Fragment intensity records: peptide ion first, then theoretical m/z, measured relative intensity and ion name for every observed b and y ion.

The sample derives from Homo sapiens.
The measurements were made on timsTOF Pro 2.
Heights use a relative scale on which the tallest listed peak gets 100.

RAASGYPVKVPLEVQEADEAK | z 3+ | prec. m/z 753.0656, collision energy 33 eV
- 347.193|8 (y3)
- 352.180|17 (b7(2+))
- 395.682|12 (y7(2+))
- 443.236|11 (b5)
- 462.219|7 (y4)
- 465.761|12 (b9(2+))
- 515.296|100 (b10(2+))
- 533.257|12 (y5)
- 563.822|26 (b11(2+))
- 606.299|21 (b6)
- 614.806|26 (y11(2+))
- 620.364|6 (b12(2+))
- 662.299|18 (y6)
- 664.341|5 (y12(2+))
- 684.885|12 (b13(2+))
- 728.388|13 (y13(2+))
- 734.420|11 (b14(2+))
- 790.358|3 (y7)
- 802.421|27 (b8)
- 889.426|9 (y8)
- 930.516|18 (b9)
- 936.491|3 (y17(2+))
- 956.002|6 (b18(2+))
- 1018.469|12 (y9)
- 1020.523|6 (b19(2+))
- 1029.584|11 (b10)
- 1056.042|6 (b20(2+))
- 1131.553|6 (y10)
- 1228.606|24 (y11)
- 1327.674|11 (y12)
- 1455.769|4 (y13)

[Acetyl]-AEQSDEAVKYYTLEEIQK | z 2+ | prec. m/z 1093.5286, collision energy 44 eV
- 388.255|12 (y3)
- 458.188|30 (b4)
- 517.298|89 (y4)
- 646.341|64 (y5)
- 702.258|61 (b6)
- 759.425|100 (y6)
- 872.363|25 (b8)
- 1023.536|25 (y8)
- 1186.599|62 (y9)
- 1314.694|55 (y10)

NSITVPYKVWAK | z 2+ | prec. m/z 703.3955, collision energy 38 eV
- 315.166|50 (b3)
- 404.229|26 (y3)
- 416.214|32 (b4)
- 503.298|35 (y4)
- 631.393|81 (y5)
- 794.456|77 (y6)
- 891.509|100 (y7)
- 990.577|41 (y8)
- 1091.625|10 (y9)

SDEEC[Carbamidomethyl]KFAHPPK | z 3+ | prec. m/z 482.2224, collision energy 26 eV
- 244.166|67 (y2)
- 341.218|100 (y3)
- 461.151|74 (b4)
- 492.758|77 (y8(2+))
- 621.800|36 (y10(2+))
- 679.314|87 (y11(2+))
- 696.383|47 (y6)
- 824.478|47 (y7)
- 984.508|14 (y8)

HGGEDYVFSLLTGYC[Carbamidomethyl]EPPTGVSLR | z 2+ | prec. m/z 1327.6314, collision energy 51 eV
- 496.179|23 (b5)
- 531.325|98 (y5)
- 758.310|74 (b7)
- 826.478|30 (y8)
- 905.379|65 (b8)
- 992.411|60 (b9)
- 1115.551|30 (y10)
- 1319.627|100 (b12)

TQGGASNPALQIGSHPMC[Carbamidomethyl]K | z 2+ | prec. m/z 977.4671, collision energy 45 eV
- 415.194|48 (b5)
- 438.184|32 (y3)
- 502.226|42 (b6)
- 535.237|71 (y4)
- 616.269|14 (b7)
- 672.296|15 (y5)
- 713.321|15 (b8)
- 759.328|82 (y6)
- 784.358|81 (b9)
- 816.349|78 (y7)
- 897.442|70 (b10)
- 929.433|32 (y8)
- 1057.492|38 (y9)
- 1138.585|52 (b12)
- 1170.576|33 (y10)
- 1282.639|33 (b14)
- 1338.666|36 (y12)
- 1419.698|100 (b15)
- 1452.709|15 (y13)
- 1539.741|63 (y14)

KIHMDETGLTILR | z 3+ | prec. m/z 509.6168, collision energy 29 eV
- 401.287|60 (y3)
- 502.335|74 (y4)
- 510.286|100 (b4)
- 615.419|60 (y5)
- 672.440|45 (y6)
- 773.488|57 (y7)